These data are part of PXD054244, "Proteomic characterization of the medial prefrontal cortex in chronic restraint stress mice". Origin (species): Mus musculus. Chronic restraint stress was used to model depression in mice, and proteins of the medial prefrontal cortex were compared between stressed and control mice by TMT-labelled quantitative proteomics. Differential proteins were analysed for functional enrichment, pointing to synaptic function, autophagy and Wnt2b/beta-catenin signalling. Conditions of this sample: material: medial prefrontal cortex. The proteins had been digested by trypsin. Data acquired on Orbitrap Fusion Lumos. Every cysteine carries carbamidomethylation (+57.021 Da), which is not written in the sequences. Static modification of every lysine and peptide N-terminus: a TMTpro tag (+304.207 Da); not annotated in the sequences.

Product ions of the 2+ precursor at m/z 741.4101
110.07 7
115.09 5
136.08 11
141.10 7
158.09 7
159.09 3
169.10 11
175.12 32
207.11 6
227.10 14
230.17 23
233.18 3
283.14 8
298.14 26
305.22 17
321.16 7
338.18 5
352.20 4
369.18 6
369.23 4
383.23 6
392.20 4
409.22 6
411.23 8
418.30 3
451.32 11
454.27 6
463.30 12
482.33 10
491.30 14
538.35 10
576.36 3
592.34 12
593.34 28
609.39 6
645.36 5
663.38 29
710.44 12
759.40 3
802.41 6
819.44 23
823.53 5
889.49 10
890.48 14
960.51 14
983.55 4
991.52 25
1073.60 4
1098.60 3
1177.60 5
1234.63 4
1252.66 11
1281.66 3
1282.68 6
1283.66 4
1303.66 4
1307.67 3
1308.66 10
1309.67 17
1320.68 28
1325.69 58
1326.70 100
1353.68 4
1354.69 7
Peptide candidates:
1) WTAPEAIAYR (99%)
Calculated mass: 1480.7999 Da
Precursor error: +3.9 ppm
Bond coverage: 8 of 9
Peaks accounted for:
110.07 7 none
115.09 5 none
136.08 11 imm Y
141.10 7 none
158.09 7 y_1-NH3
159.09 3 imm W
169.10 11 none
175.12 32 y_1
207.11 6 none
227.10 14 none
230.17 23 none
233.18 3 none
283.14 8 none
298.14 26 int. APE
305.22 17 intact tag
321.16 7 y_2-NH3
338.18 5 y_2
352.20 4 none
369.18 6 int. APEA
369.23 4 none
383.23 6 none
392.20 4 y_3-NH3
409.22 6 y_3
411.23 8 int. PEAI
418.30 3 none
451.32 11 none
454.27 6 none
463.30 12 a_1
482.33 10 none
491.30 14 b_1
538.35 10 none
576.36 3 none
592.34 12 b_2
593.34 28 y_5
609.39 6 none
645.36 5 none
663.38 29 b_3
710.44 12 none
759.40 3 none
802.41 6 y_7-NH3
819.44 23 y_7
823.53 5 none
889.49 10 b_5
890.48 14 y_8
960.51 14 b_6
983.55 4 none
991.52 25 y_9
1073.60 4 b_7
1098.60 3 none
1177.60 5 none
1234.63 4 none
1252.66 11 none
1281.66 3 none
1282.68 6 none
1283.66 4 none
1303.66 4 none
1307.67 3 none
1308.66 10 none
1309.67 17 none
1320.68 28 none
1325.69 58 none
1326.70 100 none
1353.68 4 none
1354.69 7 none